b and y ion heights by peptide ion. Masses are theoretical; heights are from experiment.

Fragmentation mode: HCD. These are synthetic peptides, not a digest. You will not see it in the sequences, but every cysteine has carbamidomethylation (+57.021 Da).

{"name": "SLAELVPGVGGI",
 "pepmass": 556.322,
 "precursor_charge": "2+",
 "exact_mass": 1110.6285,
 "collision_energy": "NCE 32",
 "MZ": [132.102, 189.123, 201.123, 246.145, 272.160, 345.213, 401.203, 499.287, 514.287, 598.356, 613.356],
 "relInt": [0.26, 0.11, 0.11, 0.11, 0.09, 0.02, 0.19, 1.00, 0.16, 0.11, 0.10],
 "ann": ["y1", "y2", "b2", "y3", "b3", "y4", "b4", "y6", "b5", "y7", "b6"]}

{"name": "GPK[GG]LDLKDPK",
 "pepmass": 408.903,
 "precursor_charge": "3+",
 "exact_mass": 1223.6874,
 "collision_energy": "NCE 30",
 "MZ": [147.113, 155.081, 244.166, 300.689, 397.219, 487.287, 491.272, 510.303, 584.340, 625.330, 738.414, 828.483],
 "relInt": [0.20, 0.04, 1.00, 0.01, 0.20, 0.02, 0.22, 0.07, 0.01, 0.11, 0.08, 0.02],
 "ann": ["y1", "b2", "y2", "y5^2", "b3", "y4", "b8^2", "b4", "y9^2", "b5", "b6", "y7"]}

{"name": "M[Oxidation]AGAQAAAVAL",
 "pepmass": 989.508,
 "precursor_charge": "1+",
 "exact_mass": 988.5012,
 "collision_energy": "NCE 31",
 "MZ": [203.139, 219.080, 276.101, 347.138, 475.197, 546.234, 617.271, 688.308, 787.377, 858.414],
 "relInt": [0.03, 0.39, 0.31, 0.58, 0.62, 0.76, 0.74, 1.00, 0.54, 0.15],
 "ann": ["y2", "b2", "b3", "b4", "b5", "b6", "b7", "b8", "b9", "b10"]}

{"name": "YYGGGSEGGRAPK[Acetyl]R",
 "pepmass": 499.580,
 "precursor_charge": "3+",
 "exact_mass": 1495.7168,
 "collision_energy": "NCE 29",
 "MZ": [175.119, 327.134, 392.233, 528.781, 557.292, 585.802, 667.334],
 "relInt": [0.01, 0.02, 0.03, 0.02, 0.07, 1.00, 0.24],
 "ann": ["y1", "b2", "y7^2", "y10^2", "y11^2", "y12^2", "y13^2"]}

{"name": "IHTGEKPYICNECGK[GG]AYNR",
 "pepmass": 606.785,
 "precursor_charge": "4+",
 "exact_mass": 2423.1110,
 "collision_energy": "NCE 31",
 "MZ": [175.119, 251.150, 289.162, 352.198, 382.208, 383.204, 411.714, 452.225, 463.740, 491.730, 520.282, 523.262, 538.262, 556.251, 586.928, 600.298, 629.626, 634.626, 657.319, 658.305, 666.357, 691.647, 693.288, 721.840, 725.330, 749.830, 765.400, 771.016, 822.422, 830.366, 831.362, 879.888, 926.473, 982.452, 1039.557, 1111.495, 1225.538],
 "relInt": [0.11, 0.76, 0.17, 0.09, 0.03, 0.11, 0.09, 0.45, 0.05, 0.09, 0.04, 1.00, 0.06, 0.03, 0.10, 0.05, 0.02, 0.03, 0.05, 0.03, 0.06, 0.06, 0.12, 0.11, 0.38, 0.05, 0.13, 0.08, 0.36, 0.14, 0.07, 0.22, 0.03, 0.18, 0.03, 0.03, 0.03],
 "ann": ["y1", "b2", "y2", "b3", "b7^2", "y5^2", "y6^2", "y3", "b8^2", "y7^2", "b9^2", "y4", "b5", "y8^2", "y13^3", "b10^2", "y14^3", "b15^3", "b11^2", "b16^3", "b6", "y16^3", "y10^2", "b12^2", "y17^3", "y11^2", "y5", "y18^3", "y6", "b14^2", "y12^2", "y13^2", "b8", "y7", "b9", "y8", "y9"]}

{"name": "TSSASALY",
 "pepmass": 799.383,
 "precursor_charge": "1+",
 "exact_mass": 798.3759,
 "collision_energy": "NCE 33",
 "MZ": [182.081, 189.087, 276.119, 295.165, 347.156, 434.188, 505.225, 618.309],
 "relInt": [0.29, 0.46, 0.21, 0.92, 0.67, 0.62, 1.00, 0.38],
 "ann": ["y1", "b2", "b3", "y2", "b4", "b5", "b6", "b7"]}